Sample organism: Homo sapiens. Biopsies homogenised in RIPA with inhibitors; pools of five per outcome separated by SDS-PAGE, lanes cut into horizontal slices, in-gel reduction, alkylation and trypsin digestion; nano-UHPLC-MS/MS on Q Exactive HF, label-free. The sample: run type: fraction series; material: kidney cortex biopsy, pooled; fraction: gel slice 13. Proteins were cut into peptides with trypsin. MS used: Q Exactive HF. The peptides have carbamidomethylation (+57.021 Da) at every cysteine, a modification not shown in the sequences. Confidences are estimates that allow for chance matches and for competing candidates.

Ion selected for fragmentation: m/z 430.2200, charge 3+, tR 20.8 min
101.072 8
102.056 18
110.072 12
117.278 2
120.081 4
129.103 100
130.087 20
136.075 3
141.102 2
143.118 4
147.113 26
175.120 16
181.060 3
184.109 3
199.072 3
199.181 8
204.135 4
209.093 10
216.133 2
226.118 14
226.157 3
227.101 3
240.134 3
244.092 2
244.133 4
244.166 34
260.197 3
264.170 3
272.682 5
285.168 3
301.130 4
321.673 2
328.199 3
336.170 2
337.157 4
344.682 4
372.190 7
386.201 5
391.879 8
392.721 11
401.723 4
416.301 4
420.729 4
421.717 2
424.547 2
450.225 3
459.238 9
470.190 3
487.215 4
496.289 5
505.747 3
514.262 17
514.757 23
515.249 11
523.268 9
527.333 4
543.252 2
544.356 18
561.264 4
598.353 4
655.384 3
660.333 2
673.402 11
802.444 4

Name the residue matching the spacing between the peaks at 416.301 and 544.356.
Observed 128.055, residue mass 128.059, matched to glutamine (Q).

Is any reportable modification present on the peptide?
No modification to report.

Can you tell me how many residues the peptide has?
10 residues in total.

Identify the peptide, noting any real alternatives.
1. DKQDEEQRLK [confident]

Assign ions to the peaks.
Imm-Q (101.072); Imm-E (102.056); y1-H2O (129.103); y1-NH3 (130.087); y1 (147.113); a2 (216.133); b2-H2O (226.118); b2-NH3 (227.101); QD internal (244.092); b2 (244.133); y2 (260.197); y4-NH3^2 (264.170); y4^2 (272.682); QR internal (285.168); y5-H2O^2 (328.199); b3 (372.190); y9^3 (391.879); y6-H2O^2 (392.721); y6^2 (401.723); y3 (416.301); prec-NH3^3 (424.547); y7^2 (459.238); b4-NH3 (470.190); b4 (487.215); y8-H2O^2 (514.262); y8-NH3^2 (514.757); y8^2 (523.268); y4-NH3 (527.333); EEQR internal (543.252); y4 (544.356); y5-H2O (655.384); y5 (673.402); y6 (802.444)